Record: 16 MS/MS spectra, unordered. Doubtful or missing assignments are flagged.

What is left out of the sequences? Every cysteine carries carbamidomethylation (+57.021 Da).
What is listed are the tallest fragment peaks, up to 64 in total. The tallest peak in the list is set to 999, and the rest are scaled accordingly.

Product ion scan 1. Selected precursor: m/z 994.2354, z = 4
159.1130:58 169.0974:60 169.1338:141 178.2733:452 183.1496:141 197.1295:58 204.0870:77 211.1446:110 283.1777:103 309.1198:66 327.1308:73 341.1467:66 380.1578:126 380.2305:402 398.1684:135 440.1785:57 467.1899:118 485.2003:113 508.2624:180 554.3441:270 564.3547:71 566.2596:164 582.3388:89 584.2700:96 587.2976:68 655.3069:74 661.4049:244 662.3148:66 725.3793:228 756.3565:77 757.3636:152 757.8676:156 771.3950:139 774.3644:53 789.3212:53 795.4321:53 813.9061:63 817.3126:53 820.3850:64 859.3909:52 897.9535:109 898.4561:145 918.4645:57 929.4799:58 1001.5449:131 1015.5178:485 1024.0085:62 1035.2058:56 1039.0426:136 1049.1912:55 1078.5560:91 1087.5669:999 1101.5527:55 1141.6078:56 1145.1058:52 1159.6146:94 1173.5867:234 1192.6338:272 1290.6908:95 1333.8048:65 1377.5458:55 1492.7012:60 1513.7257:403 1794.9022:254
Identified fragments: none made
First choice: unassigned

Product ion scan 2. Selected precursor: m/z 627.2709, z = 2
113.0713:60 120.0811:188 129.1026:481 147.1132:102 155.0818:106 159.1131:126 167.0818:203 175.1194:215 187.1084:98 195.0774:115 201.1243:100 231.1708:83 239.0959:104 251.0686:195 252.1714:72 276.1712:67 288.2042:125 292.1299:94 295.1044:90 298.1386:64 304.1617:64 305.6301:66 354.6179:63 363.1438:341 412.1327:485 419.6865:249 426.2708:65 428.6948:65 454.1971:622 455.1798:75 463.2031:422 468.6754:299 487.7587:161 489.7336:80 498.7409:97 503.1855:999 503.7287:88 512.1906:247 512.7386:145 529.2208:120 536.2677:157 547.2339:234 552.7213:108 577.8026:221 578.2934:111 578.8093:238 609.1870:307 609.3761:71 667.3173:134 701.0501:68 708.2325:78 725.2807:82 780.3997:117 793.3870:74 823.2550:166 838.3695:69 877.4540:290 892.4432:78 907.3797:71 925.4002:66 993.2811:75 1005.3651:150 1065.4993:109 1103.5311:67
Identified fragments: 231.1708 y2 +VL | 708.2325 b5 | 354.6179 b5(2+) | 823.2550 b6 +D | 412.1327 b6(2+) | 468.6754 b7(2+) +L | 512.1906 b8(2+) +S | 305.6301 b5-H3PO4(2+) | 725.2807 b6-H3PO4 | 363.1438 b6-H3PO4(2+) | 838.3695 b7-H3PO4 | 419.6865 b7-H3PO4(2+) | 925.4002 b8-H3PO4 | 1005.3651 b8-H2O | 463.2031 b8-H3PO4(2+) | 503.1855 b8-H2O(2+) | 512.7386 b9-H3PO4(2+) | 552.7213 b9-H2O(2+)
First choice: S(+79.97)RSCHDLSVL
ID confidence: low, 60%
Could also be: SRS(+79.97)CHDLSVL - low, 40%

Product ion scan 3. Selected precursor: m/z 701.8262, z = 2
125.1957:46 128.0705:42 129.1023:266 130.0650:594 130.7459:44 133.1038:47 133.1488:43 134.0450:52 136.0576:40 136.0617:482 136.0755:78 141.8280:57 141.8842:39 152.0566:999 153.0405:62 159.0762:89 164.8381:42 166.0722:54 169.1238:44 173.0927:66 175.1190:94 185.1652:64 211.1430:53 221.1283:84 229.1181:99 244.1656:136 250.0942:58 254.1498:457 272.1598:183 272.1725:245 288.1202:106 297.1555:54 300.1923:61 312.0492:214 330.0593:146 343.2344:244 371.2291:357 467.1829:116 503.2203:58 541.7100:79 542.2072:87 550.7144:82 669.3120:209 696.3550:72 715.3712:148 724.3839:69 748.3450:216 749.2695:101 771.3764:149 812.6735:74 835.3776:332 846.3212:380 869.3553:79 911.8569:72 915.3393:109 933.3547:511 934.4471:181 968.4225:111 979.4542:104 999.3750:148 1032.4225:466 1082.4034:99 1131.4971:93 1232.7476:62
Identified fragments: 175.1190 y1 +R | 272.1725 y2 +P | 749.2695 y5 +YM(+15.99)S(+79.97) | 846.3212 y6 +P | 933.3547 y7 +S | 467.1829 y7(2+) | 1032.4225 y8 +V | 159.0762 b2 +AS | 272.1598 b3 +L | 371.2291 b4 +V | 748.3450 y6-H3PO4 | 835.3776 y7-H3PO4 | 869.3553 y7-CH4SO | 915.3393 y7-H2O | 934.4471 y8-H3PO4 | 968.4225 y8-CH4SO | 254.1498 b3-H2O | 244.1656 a3 | 343.2344 a4 | 300.1923 internal SLV | 136.0755 immonium Y
First choice: ASLVVSPYM(+15.99)S(+79.97)PR
ID confidence: high, 99%
Intensity explained: 45%

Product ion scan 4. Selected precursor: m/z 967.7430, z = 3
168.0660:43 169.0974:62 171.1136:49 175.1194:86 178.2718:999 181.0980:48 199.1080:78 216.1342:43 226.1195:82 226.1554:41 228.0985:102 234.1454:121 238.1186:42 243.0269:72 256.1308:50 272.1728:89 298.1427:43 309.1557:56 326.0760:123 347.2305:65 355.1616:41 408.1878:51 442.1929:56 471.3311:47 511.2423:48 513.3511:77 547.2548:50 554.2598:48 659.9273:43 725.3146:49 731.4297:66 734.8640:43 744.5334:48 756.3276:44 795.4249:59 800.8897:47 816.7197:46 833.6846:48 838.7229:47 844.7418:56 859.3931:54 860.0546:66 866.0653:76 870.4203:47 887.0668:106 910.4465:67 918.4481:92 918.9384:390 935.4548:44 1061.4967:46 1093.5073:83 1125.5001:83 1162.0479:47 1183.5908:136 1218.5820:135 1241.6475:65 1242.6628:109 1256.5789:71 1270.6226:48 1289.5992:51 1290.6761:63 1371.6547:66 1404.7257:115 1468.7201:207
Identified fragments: none made
First choice: unidentified

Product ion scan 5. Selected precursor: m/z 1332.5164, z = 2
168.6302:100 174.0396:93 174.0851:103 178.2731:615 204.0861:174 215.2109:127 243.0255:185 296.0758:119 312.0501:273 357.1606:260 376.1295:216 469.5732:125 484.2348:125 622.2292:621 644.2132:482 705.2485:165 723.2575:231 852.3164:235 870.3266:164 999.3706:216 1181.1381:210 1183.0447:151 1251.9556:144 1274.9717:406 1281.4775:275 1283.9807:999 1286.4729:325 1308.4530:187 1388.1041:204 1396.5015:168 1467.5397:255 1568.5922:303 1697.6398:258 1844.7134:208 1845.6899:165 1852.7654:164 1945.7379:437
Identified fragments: none made
First choice: unassigned

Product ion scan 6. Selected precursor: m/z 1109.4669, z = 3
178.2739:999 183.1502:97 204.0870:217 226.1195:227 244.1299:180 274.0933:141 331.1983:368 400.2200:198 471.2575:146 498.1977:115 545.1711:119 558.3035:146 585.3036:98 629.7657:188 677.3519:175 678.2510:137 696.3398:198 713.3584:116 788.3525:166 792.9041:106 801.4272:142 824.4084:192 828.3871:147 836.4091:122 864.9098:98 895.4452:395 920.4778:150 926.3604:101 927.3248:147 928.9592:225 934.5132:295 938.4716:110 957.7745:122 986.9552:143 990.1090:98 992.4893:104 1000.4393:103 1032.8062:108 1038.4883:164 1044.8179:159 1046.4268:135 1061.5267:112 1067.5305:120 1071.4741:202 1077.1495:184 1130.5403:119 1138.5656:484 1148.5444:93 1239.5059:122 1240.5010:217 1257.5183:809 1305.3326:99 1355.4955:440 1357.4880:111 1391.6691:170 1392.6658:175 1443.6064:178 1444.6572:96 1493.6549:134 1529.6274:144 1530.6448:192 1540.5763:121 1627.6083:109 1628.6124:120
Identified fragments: 331.1983 y3 +PSK | 498.1977 y4 +S(+79.97) | 926.3604 y8 | 1355.4955 y12 | 678.2510 y12(2+) | 1540.5763 y14 +GQ | 1627.6083 y15 +S | 244.1299 b2 +KD | 801.4272 b8 | 1067.5305 b10 +HE | 1138.5656 b11 +A | 400.2200 y4-H3PO4 | 471.2575 y5-H3PO4 | 585.3036 y6-H3PO4 | 713.3584 y7-H3PO4 | 828.3871 y8-H3PO4 | 1000.4393 y10-H3PO4 | 1257.5183 y12-H3PO4 | 1529.6274 y15-H3PO4 | 226.1195 b2-H2O | 920.4778 b9-H2O | 1391.6691 b14-H3PO4 | 696.3398 b14-H3PO4(2+) | 545.1711 internal PCGDD | 558.3035 internal PAFGGK | 1392.6658 b14-H3PO4 isotope | 1530.6448 y15-H3PO4 isotope | 1628.6124 y15 isotope
First choice: KDPAFGGKHEAPSS(+79.97)PISGQPCGDDQNAS(+79.97)PSK
ID confidence: fairly high, 85%
Could also be: KDPAFGGKHEAPS(+79.97)SPISGQPCGDDQNAS(+79.97)PSK - very low, 10%
Intensity explained: 47%

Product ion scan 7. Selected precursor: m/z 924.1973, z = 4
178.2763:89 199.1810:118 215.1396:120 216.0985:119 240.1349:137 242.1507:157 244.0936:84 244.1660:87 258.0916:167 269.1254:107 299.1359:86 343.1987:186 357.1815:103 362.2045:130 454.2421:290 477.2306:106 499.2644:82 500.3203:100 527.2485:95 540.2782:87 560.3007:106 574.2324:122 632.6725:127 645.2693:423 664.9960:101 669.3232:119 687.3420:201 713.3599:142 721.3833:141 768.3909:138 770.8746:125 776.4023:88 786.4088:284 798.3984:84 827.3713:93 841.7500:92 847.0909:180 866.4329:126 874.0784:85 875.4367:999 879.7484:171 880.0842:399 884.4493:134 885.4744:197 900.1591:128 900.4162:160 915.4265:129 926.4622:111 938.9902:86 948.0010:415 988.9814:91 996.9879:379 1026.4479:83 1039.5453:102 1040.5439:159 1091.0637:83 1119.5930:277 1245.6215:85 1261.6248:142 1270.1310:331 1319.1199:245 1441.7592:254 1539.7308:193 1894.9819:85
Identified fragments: none made
First choice: unknown

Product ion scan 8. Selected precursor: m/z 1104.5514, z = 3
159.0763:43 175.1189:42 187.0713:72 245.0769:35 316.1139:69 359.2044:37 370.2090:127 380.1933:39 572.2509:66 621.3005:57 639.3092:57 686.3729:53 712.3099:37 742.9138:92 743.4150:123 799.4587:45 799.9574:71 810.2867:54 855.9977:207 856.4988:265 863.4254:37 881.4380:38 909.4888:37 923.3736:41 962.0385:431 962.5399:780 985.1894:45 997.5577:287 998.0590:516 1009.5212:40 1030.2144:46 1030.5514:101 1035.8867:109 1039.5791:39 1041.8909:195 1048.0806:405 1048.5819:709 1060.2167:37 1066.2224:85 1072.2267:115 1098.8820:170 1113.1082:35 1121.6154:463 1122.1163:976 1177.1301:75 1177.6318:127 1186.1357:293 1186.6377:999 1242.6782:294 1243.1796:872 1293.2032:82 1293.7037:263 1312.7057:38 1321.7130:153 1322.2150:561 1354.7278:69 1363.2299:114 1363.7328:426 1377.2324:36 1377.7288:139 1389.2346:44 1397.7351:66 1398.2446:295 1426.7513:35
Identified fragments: 175.1189 y1 +R | 359.2044 y3 +PS | 1030.5514 y10 | 686.3729 y13(2+) +QGR | 742.9138 y14(2+) +I | 799.4587 y15(2+) +I | 855.9977 y16(2+) +L | 962.0385 y18(2+) +PD | 997.5577 y19(2+) +A | 1048.0806 y20(2+) +T | 1121.6154 y21(2+) +F | 1186.1357 y22(2+) +E | 1242.6782 y23(2+) +L | 1293.2032 y24(2+) +T | 1321.7130 y25(2+) +G | 1113.1082 y21-NH3(2+) | 1177.1301 y22-H2O(2+) | 1177.6318 y22-NH3(2+) | 1312.7057 y25-H2O(2+) | 1363.2299 y26-H3PO4(2+) | 572.2509 b6-H3PO4 | 810.2867 b8-H2O | 923.3736 b9-H2O | 1098.8820 p-NH3(3+) | 743.4150 y14(2+) isotope | 799.9574 y15(2+) isotope | 856.4988 y16(2+) isotope | 962.5399 y18(2+) isotope | 998.0590 y19(2+) isotope | 1048.5819 y20(2+) isotope | 1122.1163 y21(2+) isotope
First choice: LGTGCT(+79.97)GTLEFTAPDLIIQGRPVSSSTLPSR
ID confidence: low, 55%
Could also be: LGT(+79.97)GCTGTLEFTAPDLIIQGRPVSSSTLPSR - low, 40%

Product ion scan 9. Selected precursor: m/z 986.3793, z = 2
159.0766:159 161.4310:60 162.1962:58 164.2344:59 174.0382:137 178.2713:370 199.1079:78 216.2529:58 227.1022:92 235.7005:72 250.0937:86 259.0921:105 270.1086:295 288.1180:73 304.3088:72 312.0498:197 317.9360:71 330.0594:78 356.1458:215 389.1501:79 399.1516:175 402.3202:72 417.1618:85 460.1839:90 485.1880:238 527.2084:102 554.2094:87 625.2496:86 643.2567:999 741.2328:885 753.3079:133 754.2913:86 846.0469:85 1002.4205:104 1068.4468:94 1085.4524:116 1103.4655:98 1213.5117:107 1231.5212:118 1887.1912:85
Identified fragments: none made
First choice: none found

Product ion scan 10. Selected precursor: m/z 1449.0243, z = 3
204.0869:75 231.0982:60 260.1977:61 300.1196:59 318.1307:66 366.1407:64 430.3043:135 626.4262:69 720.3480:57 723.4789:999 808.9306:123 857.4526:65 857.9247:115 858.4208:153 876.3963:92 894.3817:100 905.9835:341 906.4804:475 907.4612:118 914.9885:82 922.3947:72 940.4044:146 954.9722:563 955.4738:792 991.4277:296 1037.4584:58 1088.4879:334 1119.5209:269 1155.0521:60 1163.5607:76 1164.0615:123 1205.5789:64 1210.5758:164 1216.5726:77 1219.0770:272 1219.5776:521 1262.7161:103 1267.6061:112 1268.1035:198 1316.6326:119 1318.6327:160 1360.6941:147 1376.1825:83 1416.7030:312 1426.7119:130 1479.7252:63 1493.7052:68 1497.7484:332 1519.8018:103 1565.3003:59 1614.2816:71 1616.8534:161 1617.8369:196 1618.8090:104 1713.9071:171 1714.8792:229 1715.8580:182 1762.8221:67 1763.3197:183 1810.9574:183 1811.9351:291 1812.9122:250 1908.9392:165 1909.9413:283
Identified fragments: none made
First choice: not identified

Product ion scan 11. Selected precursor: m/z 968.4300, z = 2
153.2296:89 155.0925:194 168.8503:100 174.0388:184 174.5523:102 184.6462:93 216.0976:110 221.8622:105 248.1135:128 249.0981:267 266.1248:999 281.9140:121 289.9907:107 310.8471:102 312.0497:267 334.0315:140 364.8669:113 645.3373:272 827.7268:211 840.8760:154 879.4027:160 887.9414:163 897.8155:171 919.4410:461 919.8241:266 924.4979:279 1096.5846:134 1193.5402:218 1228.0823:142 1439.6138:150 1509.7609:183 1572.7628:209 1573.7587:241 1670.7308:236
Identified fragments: none made
First choice: no peptide assigned

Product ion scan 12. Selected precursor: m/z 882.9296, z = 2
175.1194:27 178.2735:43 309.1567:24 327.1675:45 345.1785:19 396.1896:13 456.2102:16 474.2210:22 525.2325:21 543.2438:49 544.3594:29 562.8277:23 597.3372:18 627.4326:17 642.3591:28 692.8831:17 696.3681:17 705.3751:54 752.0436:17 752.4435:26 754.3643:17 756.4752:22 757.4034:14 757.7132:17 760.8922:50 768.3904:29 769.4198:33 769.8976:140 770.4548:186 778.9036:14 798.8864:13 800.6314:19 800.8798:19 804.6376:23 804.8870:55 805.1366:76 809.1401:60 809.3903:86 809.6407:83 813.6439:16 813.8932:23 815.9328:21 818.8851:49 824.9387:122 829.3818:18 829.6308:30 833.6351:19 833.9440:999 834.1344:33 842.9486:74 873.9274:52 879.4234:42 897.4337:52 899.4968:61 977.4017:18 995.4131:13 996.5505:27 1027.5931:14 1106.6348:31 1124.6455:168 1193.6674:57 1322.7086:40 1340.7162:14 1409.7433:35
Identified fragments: 544.3594 y4 | 770.4548 y6 +PE | 899.4968 y7 +E | 1027.5931 y8 +K | 1124.6455 y9 +P | 562.8277 y9(2+) | 754.3643 y12(2+) +SES(+79.97) | 345.1785 b3 +(+42.01)-SKS | 474.2210 b4 +E | 995.4131 b8 | 752.4435 y6-H2O | 1106.6348 y9-H2O | 1193.6674 y10-H3PO4 | 597.3372 y10-H3PO4(2+) | 1322.7086 y11-H3PO4 | 1409.7433 y12-H3PO4 | 705.3751 y12-H3PO4(2+) | 769.4198 y13-H3PO4(2+) | 327.1675 b3-H2O | 456.2102 b4-H2O | 543.2438 b5-H3PO4 | 768.3904 b7-H3PO4 | 897.4337 b8-H3PO4 | 977.4017 b8-H2O | 760.8922 b13-H3PO4(2+) | 800.8798 b13-H2O(2+) | 833.9440 p-H3PO4(2+) | 873.9274 p-H2O(2+)
First choice: (+42.01)-SKSES(+79.97)PKEPEQLRK
ID confidence: high, 99%
Intensity explained: 62%

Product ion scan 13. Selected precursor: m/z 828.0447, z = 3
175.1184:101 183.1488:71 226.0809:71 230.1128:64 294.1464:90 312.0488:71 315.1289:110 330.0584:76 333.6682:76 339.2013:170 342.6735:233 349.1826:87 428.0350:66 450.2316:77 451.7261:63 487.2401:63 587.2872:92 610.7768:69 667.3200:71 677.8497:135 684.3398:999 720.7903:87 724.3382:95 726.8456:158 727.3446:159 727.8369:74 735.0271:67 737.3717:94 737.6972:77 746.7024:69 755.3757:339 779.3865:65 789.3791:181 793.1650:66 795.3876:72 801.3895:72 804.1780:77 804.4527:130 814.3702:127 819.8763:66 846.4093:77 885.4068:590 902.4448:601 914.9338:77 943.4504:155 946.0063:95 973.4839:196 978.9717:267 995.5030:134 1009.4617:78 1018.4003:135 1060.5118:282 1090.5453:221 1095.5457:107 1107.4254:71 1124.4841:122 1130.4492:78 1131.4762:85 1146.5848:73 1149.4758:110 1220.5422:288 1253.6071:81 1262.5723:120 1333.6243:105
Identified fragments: 175.1184 y1 +R | 349.1826 y3 +SS | 450.2316 y4 +T | 587.2872 y5 +H | 294.1464 y5(2+) | 684.3398 y6 +P | 342.6735 y6(2+) | 755.3757 y7 +A | 902.4448 y8 +F | 451.7261 y8(2+) | 973.4839 y9 +A | 487.2401 y9(2+) | 1060.5118 y10 +S | 1220.5422 y11 +C | 610.7768 y11(2+) | 1333.6243 y12 +L | 667.3200 y12(2+) | 846.4093 y16(2+) | 914.9338 y17(2+) +H | 943.4504 y18(2+) +G | 978.9717 y19(2+) +A | 1149.4758 b12 | 1262.5723 b13 +L | 333.6682 y6-H2O(2+) | 737.3717 y7-H2O | 315.1289 b4-H3PO4 | 1018.4003 b11-H2O | 1131.4762 b12-H2O | 795.3876 p-H3PO4(3+)
First choice: SSS(+79.97)AIAGHGSTILCSAFAPHTSSR
ID confidence: low, 55%
Could also be: SS(+79.97)SAIAGHGSTILCSAFAPHTSSR - very low, 35%; S(+79.97)SSAIAGHGSTILCSAFAPHTSSR - very low, 10%

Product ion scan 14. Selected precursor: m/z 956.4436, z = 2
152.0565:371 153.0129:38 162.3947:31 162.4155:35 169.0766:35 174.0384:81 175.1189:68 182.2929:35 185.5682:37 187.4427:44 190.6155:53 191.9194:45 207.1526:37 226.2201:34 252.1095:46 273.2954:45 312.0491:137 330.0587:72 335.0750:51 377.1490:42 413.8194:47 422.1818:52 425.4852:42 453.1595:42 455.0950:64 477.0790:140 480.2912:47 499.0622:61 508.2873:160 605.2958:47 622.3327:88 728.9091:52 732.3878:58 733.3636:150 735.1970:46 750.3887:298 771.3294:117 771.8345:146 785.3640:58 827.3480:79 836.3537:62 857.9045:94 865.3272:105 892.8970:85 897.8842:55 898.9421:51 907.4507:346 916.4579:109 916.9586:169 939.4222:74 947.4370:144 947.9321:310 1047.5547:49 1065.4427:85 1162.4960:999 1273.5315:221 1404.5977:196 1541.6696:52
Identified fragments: 175.1189 y1 +R | 422.1818 y3 +CS | 865.3272 y6 +SY(+79.97)I | 1065.4427 y8 +SI | 1162.4960 y9 +P | 1404.5977 y11 +NQ | 1541.6696 y12 +H | 771.3294 y12(2+) | 508.2873 b4 | 622.3327 b5 +N | 750.3887 b6 +Q | 1047.5547 b9 +PSI | 1273.5315 y10-NH3 | 733.3636 b6-NH3 | 916.4579 b8-H2O | 480.2912 a4 | 907.4507 p-H3PO4(2+) | 947.4370 p-H2O(2+) | 947.9321 p-NH3(2+) | 252.1095 internal HN | 771.8345 y12(2+) isotope
First choice: KLEHNQPSISY(+79.97)ICSR
ID confidence: high, 98%
Intensity explained: 60%

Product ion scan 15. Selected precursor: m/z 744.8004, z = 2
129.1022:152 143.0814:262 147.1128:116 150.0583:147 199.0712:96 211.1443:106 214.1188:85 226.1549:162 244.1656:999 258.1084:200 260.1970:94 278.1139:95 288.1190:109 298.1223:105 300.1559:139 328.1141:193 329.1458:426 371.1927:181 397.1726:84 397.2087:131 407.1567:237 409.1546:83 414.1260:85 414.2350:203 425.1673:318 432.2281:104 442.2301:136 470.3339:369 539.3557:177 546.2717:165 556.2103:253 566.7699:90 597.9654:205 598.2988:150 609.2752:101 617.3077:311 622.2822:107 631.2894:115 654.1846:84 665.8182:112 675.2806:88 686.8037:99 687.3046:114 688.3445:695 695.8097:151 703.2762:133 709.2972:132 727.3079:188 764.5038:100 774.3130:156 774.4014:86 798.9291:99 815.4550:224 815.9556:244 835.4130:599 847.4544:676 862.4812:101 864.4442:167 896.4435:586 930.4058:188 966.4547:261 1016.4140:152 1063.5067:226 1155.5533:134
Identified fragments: 147.1128 y1 +K | 244.1656 y2 +P | 432.2281 y4 +GM | 546.2717 y5 +N | 617.3077 y6 +A | 688.3445 y7 +A | 835.4130 y8 +F | 966.4547 y9 +M | 1063.5067 y10 +P | 654.1846 b5 | 129.1022 y1-H2O | 226.1549 y2-H2O | 566.7699 y11-H3PO4(2+) | 631.2894 y12-H3PO4(2+) | 328.1141 b3-H3PO4 | 425.1673 b4-H3PO4 | 556.2103 b5-H3PO4 | 703.2762 b6-H3PO4 | 774.3130 b7-H3PO4 | 1016.4140 b10-H3PO4 | 695.8097 p-H3PO4(2+)
First choice: (+42.01)-SES(+79.97)PMFAANGMPK
ID confidence: high, 98%
Intensity explained: 42%

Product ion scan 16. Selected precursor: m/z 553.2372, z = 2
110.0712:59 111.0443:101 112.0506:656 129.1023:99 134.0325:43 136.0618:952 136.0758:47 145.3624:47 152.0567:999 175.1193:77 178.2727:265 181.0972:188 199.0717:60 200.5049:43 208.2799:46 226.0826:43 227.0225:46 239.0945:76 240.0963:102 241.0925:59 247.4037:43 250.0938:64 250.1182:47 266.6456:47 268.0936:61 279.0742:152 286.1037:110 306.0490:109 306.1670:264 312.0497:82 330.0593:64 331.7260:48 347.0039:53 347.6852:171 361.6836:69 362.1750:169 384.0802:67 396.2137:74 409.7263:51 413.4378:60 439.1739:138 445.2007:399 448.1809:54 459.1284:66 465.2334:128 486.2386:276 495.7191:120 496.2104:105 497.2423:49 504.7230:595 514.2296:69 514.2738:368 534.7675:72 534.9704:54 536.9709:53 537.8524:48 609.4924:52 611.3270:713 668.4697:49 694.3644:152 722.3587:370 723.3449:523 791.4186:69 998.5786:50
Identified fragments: 175.1193 y1 +R | 514.2738 y5 | 611.3270 y6 +P | 306.1670 y6(2+) | 445.2007 y8(2+) +PT(+79.97) | 497.2423 y5-NH3 | 694.3644 y7-H3PO4 | 347.6852 y7-H3PO4(2+) | 791.4186 y8-H3PO4 | 396.2137 y8-H3PO4(2+) | 199.0717 b2-H2O
First choice: (+42.01)-SSPT(+79.97)PPGGQR
ID confidence: high, 99%
Intensity explained: 23%

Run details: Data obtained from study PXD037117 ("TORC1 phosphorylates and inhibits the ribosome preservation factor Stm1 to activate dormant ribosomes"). Species listed for the study: Saccharomyces cerevisiae and Homo sapiens. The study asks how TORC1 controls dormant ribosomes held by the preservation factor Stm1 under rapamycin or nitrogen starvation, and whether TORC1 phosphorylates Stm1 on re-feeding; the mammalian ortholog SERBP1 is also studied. Cells lysed in guanidine HCl, reduced, alkylated with chloroacetamide, trypsin digested, C18 desalted, Fe(III)-IMAC phosphopeptide enrichment; EASY-nLC 1200 C18 nanoLC, Orbitrap Fusion Lumos DDA with HCD and Orbitrap MS2. The measurements were made on Orbitrap Fusion Lumos.